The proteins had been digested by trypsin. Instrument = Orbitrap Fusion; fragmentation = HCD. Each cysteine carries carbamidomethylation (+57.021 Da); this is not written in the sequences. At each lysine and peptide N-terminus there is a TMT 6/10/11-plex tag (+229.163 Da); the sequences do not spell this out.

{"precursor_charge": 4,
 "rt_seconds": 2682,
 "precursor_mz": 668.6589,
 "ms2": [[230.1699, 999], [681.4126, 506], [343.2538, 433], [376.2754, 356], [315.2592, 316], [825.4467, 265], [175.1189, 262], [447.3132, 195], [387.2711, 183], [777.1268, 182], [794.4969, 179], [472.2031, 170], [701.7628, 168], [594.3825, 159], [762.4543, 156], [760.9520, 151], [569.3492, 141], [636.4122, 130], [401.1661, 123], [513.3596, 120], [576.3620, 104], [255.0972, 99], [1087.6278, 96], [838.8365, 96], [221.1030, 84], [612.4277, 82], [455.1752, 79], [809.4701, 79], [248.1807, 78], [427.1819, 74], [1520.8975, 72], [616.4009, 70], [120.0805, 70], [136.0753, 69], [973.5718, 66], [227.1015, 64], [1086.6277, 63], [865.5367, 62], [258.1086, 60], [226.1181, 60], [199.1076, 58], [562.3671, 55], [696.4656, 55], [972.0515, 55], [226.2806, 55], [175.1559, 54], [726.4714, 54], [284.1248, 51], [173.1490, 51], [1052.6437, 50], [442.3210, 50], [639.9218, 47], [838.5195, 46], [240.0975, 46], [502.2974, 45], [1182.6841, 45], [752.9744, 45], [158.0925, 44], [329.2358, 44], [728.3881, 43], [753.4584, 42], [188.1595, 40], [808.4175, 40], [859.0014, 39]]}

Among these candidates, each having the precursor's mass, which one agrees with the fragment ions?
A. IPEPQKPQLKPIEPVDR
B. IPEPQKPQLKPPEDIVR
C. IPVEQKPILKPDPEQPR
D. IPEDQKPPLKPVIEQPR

Pick B, IPEPQKPQLKPPEDIVR. Tally of matched b and y ions: 12 for A, 14 for B, 3 for C and 5 for D.

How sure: 0.99
Ion assignments: 175.12 y1; 387.27 y3; 502.30 y4; 728.39 y6; 825.45 y7; 1520.90 y11; 760.95 y11++; 701.76 y14+++; 777.13 y16+++; 343.25 b1; 569.35 b3; 576.36 b6++; 616.40 b10+++; 762.45 b14+++; 158.09 y1-NH3; 808.42 y7-NH3; 315.26 a1; 681.41 int(KPPE); 809.47 int(PEPQK); 230.17 intact tag